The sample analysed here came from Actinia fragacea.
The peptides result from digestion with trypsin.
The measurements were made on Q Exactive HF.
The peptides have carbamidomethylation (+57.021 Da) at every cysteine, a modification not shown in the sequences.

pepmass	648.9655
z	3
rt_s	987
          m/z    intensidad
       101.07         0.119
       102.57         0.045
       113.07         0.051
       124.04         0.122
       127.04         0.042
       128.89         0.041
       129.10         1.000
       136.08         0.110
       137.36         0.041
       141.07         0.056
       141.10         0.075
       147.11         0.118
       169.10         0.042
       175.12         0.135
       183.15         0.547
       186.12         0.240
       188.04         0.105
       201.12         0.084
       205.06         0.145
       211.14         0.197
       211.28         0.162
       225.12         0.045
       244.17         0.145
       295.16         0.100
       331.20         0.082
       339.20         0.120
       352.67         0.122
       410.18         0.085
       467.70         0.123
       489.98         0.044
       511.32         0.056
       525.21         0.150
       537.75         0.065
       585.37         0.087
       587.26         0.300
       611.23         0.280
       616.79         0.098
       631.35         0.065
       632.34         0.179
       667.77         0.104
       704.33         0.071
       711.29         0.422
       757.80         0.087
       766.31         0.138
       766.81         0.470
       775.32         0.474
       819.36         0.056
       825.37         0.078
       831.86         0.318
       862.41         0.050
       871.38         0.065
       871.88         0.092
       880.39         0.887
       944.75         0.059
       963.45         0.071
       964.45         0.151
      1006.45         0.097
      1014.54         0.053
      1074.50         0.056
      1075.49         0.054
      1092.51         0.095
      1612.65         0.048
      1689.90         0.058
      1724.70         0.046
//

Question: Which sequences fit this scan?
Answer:
1. GKPIQSIGDDDDDEERR 99%

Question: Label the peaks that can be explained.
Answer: {"imm. Q": 101.07, "b2-NH3": 169.10, "y1": 175.12, "PI-CO internal": 183.15, "b2": 186.12, "SI internal": 201.12, "PI internal": 211.14, "y4^2+": 295.16, "PIQ internal": 339.20, "y5^2+": 352.67, "y6^2+": 410.18, "y7^2+": 467.70, "y8^2+": 525.21, "y15^3+": 587.26, "y10^2+": 611.23, "y11^2+": 667.77, "y5": 704.33, "y12^2+": 711.29, "y13-H2O^2+": 766.31, "y13-NH3^2+": 766.81, "y13^2+": 775.32, "y6": 819.36, "y14^2+": 831.86, "y15-H2O^2+": 871.38, "y15-NH3^2+": 871.88, "y15^2+": 880.39}